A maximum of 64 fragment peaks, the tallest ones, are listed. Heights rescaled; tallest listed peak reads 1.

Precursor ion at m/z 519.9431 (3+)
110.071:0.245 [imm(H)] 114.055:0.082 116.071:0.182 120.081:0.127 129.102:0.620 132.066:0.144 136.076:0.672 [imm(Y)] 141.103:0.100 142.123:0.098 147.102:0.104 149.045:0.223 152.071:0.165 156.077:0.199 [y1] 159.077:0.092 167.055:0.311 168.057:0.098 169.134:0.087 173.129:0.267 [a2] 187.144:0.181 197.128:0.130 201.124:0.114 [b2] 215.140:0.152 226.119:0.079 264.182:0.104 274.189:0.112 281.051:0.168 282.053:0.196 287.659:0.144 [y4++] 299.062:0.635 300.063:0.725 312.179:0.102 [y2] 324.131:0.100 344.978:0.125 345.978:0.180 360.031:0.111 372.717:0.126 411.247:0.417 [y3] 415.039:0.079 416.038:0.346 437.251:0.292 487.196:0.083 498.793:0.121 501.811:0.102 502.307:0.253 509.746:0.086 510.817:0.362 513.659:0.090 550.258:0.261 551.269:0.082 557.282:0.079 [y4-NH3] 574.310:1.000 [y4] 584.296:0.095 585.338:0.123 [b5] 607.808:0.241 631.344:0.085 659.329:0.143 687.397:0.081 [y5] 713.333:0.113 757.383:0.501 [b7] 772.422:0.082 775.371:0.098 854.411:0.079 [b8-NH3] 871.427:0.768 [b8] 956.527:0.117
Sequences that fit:
1. SLRVEGDNIYVRH - 99%
Calculated monoisotopic mass: 1556.8059 Da; Precursor mass error: +1.0 ppm; Share of listed intensity explained: 36%; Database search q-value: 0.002; Protein match: Band 4.1-like protein 2 (EPB41L2, O43491); Location: 614-626; Organism: Homo sapiens; Residues whose order the peaks leave open: S1-L2, R3-E5, G6-D7

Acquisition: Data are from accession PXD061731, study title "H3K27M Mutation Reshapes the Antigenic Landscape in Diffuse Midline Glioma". Origin (species): Homo sapiens. The study asks how the H3K27M histone mutation shapes HLA class I peptide presentation in paediatric diffuse midline glioma. Patient-derived H3K27M-mutant cell lines and isogenic lines with the mutant allele knocked out were profiled by immunopeptidomics, basal and after IFN-gamma stimulation. This subset holds the untreated BT245 parental and knockout samples, each as two acetonitrile fraction pools. The sample: strain: BT245; material: cells; genotype: H3K27M knockout (mutant H3F3A allele disrupted); health: diffuse midline glioma, H3K27-altered; treatment: untreated; medium: tumour stem medium; extract: HLA class I immunoprecipitation (W6/32). Measurement was carried out with no protease digestion. MS instrument: Orbitrap Exploris 480 | fragmentation: HCD.